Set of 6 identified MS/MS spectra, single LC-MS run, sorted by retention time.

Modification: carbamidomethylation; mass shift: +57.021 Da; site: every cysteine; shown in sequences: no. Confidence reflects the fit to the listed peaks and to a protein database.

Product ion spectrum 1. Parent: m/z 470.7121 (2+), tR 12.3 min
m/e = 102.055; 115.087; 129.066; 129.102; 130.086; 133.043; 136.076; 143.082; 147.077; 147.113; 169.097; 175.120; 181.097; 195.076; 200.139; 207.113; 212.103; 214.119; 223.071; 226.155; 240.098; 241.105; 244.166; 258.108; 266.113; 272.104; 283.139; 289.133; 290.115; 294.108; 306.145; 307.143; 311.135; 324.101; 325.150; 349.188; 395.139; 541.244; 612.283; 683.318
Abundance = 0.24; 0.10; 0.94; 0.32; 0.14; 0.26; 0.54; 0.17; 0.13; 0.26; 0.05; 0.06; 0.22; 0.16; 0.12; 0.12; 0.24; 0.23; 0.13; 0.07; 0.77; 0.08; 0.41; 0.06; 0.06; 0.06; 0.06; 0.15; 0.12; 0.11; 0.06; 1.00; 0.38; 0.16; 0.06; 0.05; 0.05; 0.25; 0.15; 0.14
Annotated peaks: 147.113: y1, 307.143: y2, 541.244: y4, 612.283: y5, 683.318: y6, 258.108: b2, 129.102: y1-H2O, 130.086: y1-NH3, 289.133: y2-H2O, 290.115: y2-NH3, 240.098: b2-H2O, 311.135: b3-H2O, 102.055: a1, 115.087: int AA-CO, 143.082: int AA, 214.119: int AAA, 306.145: int AAY, 324.101: int YC, 395.139: int AYC, 133.043: immonium C(cam), 136.076: immonium Y
Likeliest peptide: EQAAAYCK (confidence 99%)
From protein: Inactive selenide, water dikinase-like protein (Sps1, O18373)

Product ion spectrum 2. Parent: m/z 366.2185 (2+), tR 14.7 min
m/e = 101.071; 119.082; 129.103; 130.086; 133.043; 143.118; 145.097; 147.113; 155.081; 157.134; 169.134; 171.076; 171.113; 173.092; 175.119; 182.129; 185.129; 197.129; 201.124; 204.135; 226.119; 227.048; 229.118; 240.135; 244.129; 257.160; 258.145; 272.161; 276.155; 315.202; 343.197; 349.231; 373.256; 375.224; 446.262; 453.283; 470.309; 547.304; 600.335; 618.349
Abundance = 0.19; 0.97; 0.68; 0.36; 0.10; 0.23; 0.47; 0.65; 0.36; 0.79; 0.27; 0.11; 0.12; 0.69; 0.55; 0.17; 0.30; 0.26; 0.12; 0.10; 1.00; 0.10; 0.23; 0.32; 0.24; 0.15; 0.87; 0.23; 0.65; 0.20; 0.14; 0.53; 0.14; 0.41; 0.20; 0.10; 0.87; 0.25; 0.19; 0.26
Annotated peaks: 147.113: y1, 276.155: y2, 375.224: y3, 446.262: y4, 547.304: y5, 618.349: y6, 185.129: b2, 129.103: y1-H2O, 130.086: y1-NH3, 258.145: y2-H2O, 600.335: y6-H2O, 157.134: a2, 226.119: int ATA-H2O, 244.129: int ATA, 272.161: int TAV, 343.197: int ATAV
Likeliest peptide: IATAVEK (confidence 99%)
From protein: Enolase (Eno, P15007)

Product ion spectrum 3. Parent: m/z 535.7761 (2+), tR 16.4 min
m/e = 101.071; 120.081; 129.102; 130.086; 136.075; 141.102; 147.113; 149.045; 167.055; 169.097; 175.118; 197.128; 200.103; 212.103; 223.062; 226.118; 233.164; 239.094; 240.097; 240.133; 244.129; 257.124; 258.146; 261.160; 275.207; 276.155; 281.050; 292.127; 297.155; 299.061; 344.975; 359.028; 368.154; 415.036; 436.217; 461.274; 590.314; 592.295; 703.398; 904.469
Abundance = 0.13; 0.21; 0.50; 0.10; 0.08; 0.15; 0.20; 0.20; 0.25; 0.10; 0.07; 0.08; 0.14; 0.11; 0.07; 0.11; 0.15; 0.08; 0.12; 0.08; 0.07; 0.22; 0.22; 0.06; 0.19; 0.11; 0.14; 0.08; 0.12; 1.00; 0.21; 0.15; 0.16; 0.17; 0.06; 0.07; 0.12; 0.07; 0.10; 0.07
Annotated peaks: 147.113: y1, 275.207: y2, 461.274: y4, 590.314: y5, 703.398: y6, 240.097: b3, 368.154: b4, 129.102: y1-H2O, 130.086: y1-NH3, 212.103: a3, 101.071: immonium Q
Likeliest peptide: (-17.03)-QGAQIEADKK (confidence 99%)

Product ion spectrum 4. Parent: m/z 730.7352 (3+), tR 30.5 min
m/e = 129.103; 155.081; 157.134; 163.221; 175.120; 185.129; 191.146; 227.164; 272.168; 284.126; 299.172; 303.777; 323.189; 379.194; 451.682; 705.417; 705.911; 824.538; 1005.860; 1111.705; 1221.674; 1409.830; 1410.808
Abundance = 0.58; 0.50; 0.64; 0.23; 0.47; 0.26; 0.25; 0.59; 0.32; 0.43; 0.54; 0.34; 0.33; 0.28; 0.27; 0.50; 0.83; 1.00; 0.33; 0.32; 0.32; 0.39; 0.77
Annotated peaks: 175.120: y1, 272.168: y2, 824.538: y7, 1409.830: y13, 705.417: y13(2+), 185.129: b2, 299.172: b3, 157.134: a2, 284.126: int PGE
Likeliest peptide: AINAAGPGEPSDASKPIITKPR (confidence 90%)
From protein: Bent, isoform F (bt, D1YSG0)

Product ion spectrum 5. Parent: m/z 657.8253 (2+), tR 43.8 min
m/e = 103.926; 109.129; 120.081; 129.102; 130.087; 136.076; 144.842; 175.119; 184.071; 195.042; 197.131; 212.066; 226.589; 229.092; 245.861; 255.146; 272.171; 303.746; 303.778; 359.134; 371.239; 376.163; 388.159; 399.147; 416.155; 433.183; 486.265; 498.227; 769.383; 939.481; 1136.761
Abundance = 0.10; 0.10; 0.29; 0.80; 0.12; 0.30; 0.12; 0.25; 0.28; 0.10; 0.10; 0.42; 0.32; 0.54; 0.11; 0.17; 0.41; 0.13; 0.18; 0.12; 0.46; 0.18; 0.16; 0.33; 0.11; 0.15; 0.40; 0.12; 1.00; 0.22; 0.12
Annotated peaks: 175.119: y1, 272.171: y2, 371.239: y3, 486.265: y4, 769.383: y7, 939.481: y9, 229.092: b2, 376.163: b3, 433.183: b4, 255.146: y2-NH3, 212.066: b2-NH3, 359.134: b3-NH3, 416.155: b4-NH3, 399.147: int PADD, 120.081: immonium F
Likeliest peptide: NNFGIPADDVPR (confidence 99%)
From protein: Fatty acid synthase (FASN3, Q7PLB8)

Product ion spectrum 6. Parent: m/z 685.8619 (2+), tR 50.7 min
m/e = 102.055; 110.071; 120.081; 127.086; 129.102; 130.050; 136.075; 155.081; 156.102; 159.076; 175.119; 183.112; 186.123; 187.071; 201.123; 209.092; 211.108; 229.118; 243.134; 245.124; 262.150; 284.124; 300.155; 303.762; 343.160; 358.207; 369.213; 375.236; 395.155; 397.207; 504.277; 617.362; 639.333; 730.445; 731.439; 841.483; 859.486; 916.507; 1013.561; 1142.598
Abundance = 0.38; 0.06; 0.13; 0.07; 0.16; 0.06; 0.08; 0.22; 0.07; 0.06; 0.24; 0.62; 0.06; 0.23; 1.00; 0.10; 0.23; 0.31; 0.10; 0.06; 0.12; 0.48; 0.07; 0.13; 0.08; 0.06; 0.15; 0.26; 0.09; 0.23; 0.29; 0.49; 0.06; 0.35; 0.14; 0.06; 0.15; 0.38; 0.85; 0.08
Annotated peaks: 175.119: y1, 262.150: y2, 375.236: y3, 504.277: y4, 617.362: y5, 730.445: y6, 859.486: y7, 916.507: y8, 1013.561: y9, 1142.598: y10, 229.118: b2, 245.124: y2-NH3, 358.207: y3-NH3, 841.483: y7-H2O, 211.108: b2-H2O, 102.055: a1, 201.123: a2, 127.086: int PG-CO, 155.081: int PG, 159.076: int GE-CO, 187.071: int GE, 243.134: int EI, 284.124: int EPG, 300.155: int GEI, 397.207: int PGEI, 639.333: int PGEIIE
Likeliest peptide: EVEPGEIIELSR (confidence 99%)
From protein: Amidophosphoribosyltransferase (Prat2, Q967S0)

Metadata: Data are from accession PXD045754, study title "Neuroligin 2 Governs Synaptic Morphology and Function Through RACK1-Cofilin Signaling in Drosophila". The sample was obtained from Drosophila melanogaster. The study asks how Drosophila Neuroligin 2 (DNlg2) controls F-actin assembly at the neuromuscular junction. Mass spectrometry was used to find DNlg2-interacting proteins. One experiment used GFP-Trap pull-down of EGFP-tagged DNlg2 against a GFP-only control. The other used GST pull-downs of the extracellular and intracellular DNlg2 fragments incubated with adult fly head lysate. Recorded for this sample: extract: affinity pull-down. The proteins were cleaved with trypsin. Instrument: Q Exactive, HCD.